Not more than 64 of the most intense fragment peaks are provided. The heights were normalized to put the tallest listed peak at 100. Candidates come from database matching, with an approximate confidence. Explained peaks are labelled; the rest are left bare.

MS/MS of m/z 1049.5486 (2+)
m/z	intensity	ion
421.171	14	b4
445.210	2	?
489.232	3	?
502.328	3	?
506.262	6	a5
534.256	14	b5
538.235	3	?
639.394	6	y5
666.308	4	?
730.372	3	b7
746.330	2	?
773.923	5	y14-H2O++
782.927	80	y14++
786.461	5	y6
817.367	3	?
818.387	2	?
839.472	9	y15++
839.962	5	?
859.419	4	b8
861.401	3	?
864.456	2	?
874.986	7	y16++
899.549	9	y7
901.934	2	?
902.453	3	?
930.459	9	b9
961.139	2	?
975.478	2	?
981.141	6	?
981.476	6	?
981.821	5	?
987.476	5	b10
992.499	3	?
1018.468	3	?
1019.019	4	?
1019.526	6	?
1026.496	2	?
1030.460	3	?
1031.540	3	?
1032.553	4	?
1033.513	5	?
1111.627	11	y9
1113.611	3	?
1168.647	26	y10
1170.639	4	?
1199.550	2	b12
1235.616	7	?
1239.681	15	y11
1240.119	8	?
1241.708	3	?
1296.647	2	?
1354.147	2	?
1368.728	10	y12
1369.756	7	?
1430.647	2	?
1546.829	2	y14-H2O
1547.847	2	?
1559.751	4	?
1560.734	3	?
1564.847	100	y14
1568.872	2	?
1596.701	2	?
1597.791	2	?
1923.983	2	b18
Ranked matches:
- GYEAIPVEAGPDLFHTLLR: 99%
Modifications: none; Elemental formula: C97H148N24O28; Monoisotopic mass: 2097.0895 Da; Matched intensity: 70%; Bond coverage: 11 of 18; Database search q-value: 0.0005; Order not fixed by the main ion series: G1-E3, P6-V7, P11-D12, H15-L18

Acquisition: Peptides were produced with trypsin as the protease. Instrument: LTQ Orbitrap Velos; fragmentation: CID.